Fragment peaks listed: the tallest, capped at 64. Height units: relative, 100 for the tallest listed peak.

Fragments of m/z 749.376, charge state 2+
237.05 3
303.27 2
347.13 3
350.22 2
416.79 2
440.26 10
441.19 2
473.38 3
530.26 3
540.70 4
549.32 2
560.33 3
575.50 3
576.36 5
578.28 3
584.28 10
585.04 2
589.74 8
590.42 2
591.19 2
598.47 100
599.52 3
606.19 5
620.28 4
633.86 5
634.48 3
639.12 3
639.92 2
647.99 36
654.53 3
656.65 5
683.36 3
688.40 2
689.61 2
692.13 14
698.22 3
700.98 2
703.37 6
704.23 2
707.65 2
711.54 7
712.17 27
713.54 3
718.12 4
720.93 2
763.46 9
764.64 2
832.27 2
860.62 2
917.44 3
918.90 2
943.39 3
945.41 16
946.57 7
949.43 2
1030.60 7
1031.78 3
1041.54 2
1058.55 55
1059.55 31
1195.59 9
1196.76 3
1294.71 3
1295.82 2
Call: DRYNGEPLIHVQG
Estimated confidence: 0.99
Other candidates: none in contention
Modifications: none | Intensity explained: 71% | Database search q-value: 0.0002 | Source protein: Protein arg11, mitochondrial (arg11, P31318) | Taxon: Schizosaccharomyces pombe | Measured neutral mass: 1496.737 Da
Marked peaks:
| m/z | ion |
|---|---|
| 303.27 | y(3)+ |
| 440.26 | y(4)+ |
| 441.19 | y(4)+ M+1 |
| 549.32 | b(4)+ |
| 578.28 | a(5)+ |
| 598.47 | b(10)++ |
| 606.19 | b(5)+ |
| 647.99 | b(11)++ |
| 692.13 | y(12)++ |
| 712.17 | b(12)++ |
| 763.46 | y(7)+ |
| 764.64 | y(7)+ M+1 |
| 917.44 | a(8)+ |
| 945.41 | b(8)+ |
| 946.57 | b(8)+ M+1 |
| 949.43 | y(9)+ |
| 1041.54 | b(9)-NH3+ |
| 1058.55 | b(9)+ |
| 1059.55 | b(9)+ M+1 |
| 1195.59 | b(10)+ |
| 1196.76 | b(10)+ M+1 |
| 1294.71 | b(11)+ |
| 1295.82 | b(11)+ M+1 |

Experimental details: organism=Schizosaccharomyces pombe OY26. The sample: strain: oy26; material: whole cell lysate; extract: in-gel digest with AspN. The proteins underwent Asp-N digestion. Instrument: LTQ Orbitrap Elite; fragmentation: CID. Fragments were measured at unit resolution, so match them within 0.5 m/z.